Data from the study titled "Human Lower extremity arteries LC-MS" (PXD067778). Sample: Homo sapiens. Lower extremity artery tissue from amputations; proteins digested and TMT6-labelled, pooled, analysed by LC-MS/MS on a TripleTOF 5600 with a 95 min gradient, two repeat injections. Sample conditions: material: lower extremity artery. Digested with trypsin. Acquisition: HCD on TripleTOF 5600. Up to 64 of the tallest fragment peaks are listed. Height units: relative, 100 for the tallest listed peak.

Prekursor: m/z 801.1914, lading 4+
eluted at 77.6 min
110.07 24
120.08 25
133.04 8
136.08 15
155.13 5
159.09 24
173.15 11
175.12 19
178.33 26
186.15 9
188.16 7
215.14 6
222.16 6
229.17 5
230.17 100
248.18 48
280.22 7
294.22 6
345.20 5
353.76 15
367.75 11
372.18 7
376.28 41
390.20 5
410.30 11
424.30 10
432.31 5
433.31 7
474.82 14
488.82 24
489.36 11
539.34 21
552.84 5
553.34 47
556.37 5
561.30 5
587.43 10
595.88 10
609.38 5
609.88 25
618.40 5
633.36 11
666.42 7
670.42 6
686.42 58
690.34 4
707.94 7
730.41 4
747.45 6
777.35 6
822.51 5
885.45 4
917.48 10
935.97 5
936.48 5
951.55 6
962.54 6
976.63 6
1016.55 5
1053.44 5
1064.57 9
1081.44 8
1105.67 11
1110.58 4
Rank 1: [TMT6plex]-K[TMT6plex]FLEELLTTQC[Carbamidomethyl]DRFSQEEIK[TMT6plex] (prob. 99%)
Molecular formula: C134[13C]12H236N31[15N]3O43S | Monoisotopic mass: 3200.7360 Da | Mass error: +0.2 ppm | Intensity explained: 47% | Protein match: Myosin regulatory light chain 11 (MYL11, Q96A32) | Position in protein: 118-137 | Protein's organism: Homo sapiens | Observed mass: 3200.736 Da | Residues whose order the peaks leave open: T9-D12, R13-F14, S15-Q16
Assignments:
230.17  whole tag
553.34  b5++
376.28  y1
120.08  imm. F
609.88  b6++
488.82  b4++
367.75  b2++
633.36  y8++
489.36  y2
1105.67  b5
587.43  b1
424.30  b3++
133.04  imm. C(cam)
666.42  b7++
372.18  internal LEE
707.94  b8-H2O++
976.63  b4
962.54  y6
294.22  b1++
747.45  y4
618.40  y3
935.97  y13++
390.20  internal FLE
885.45  y12++